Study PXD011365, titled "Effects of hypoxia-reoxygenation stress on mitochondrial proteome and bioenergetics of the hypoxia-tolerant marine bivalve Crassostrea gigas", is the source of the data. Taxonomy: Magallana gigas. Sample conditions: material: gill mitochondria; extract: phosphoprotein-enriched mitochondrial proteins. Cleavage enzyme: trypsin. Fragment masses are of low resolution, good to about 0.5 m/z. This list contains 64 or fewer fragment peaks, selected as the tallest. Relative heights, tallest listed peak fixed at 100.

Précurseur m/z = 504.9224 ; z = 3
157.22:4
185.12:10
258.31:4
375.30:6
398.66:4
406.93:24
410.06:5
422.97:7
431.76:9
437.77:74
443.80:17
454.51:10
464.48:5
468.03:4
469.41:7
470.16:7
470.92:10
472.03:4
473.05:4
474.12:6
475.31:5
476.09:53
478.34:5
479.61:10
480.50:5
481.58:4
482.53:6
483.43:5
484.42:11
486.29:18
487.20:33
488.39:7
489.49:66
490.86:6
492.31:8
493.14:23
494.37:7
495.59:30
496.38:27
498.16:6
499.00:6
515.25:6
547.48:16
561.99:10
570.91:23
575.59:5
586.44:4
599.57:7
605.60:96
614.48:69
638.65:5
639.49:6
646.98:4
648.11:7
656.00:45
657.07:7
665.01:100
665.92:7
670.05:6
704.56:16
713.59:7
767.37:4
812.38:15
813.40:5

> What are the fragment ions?
665.01 is y13(2+), 614.48 is y12(2+), 476.09 is y14(3+), 656.00 is y13-H2O(2+), 406.93 is y8(2+), 570.91 is y11(2+), 443.80 is y13(3+), 704.56 is y14-H2O(2+), 812.38 is y8, 470.92 is y9(2+), 185.12 is b2, 561.99 is y11-H2O(2+), 713.59 is y14(2+), 515.25 is y5, 813.40 is y8 M+1, 586.44 is y6

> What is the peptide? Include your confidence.
SPTSEAKPEAPAAEK
Match confidence: confident, 99%

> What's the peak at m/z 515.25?
Assignment for m/z 515.25: y5, i.e. the last 5 residues (PAAEK), charge 1+.

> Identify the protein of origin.
Neural cell adhesion molecule 1 (A0A8W8L2H7), residues 894 to 908 (shared; other genes: 2).

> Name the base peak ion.
What appears at m/z 665.01 is y13(2+), namely the last 13 residues (TSEAKPEAPAAEK), charge 2+.